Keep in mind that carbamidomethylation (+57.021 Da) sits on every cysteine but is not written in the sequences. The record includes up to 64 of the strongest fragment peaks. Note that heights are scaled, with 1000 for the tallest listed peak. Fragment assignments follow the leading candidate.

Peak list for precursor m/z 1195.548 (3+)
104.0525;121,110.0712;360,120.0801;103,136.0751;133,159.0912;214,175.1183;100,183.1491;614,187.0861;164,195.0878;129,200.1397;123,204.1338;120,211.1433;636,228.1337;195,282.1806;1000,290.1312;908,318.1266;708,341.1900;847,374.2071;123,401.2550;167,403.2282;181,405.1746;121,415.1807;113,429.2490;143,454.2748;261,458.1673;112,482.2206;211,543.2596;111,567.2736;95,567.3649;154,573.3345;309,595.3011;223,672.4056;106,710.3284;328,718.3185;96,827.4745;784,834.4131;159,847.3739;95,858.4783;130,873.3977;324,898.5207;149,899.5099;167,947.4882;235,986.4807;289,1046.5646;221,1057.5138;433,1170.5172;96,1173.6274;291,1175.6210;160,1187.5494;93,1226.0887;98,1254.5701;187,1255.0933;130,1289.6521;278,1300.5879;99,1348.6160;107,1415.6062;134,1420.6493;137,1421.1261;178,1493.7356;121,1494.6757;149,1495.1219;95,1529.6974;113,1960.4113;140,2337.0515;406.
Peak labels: 104.05 -> imm M | 110.07 -> imm H | 120.08 -> imm F | 136.08 -> imm Y | 159.09 -> imm W | 204.13 -> y2 | 228.13 -> internal GLG | 282.18 -> internal PLA | 290.13 -> a2 | 318.13 -> b2 | 341.19 -> y3 | 374.21 -> internal PYL | 415.18 -> b3 | 429.25 -> internal PLAF | 454.27 -> y4 | 567.36 -> y5 | 827.47 -> y7 | 898.52 -> y8 | 1173.63 -> y10 | 2337.05 -> y20
Rank 1: MWPLAFGSGMGLGMAYSNCQHDFQAPYLLHGK - 0.90
Molecular formula: C162H234N42O43S4; Calculated monoisotopic mass: 3583.6298 Da; Share of listed intensity explained: 47%; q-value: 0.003; Observed mass: 3583.622 Da; Residues the ladder does not order: M1-W2, L4-L12, G13-D22, F23-Q24, P26-Y27, G31-K32

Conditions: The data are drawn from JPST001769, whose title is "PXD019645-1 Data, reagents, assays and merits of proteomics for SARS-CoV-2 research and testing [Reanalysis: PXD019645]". Peptides were generated by digestion with trypsin. Instrument for these spectra: Orbitrap Fusion Lumos.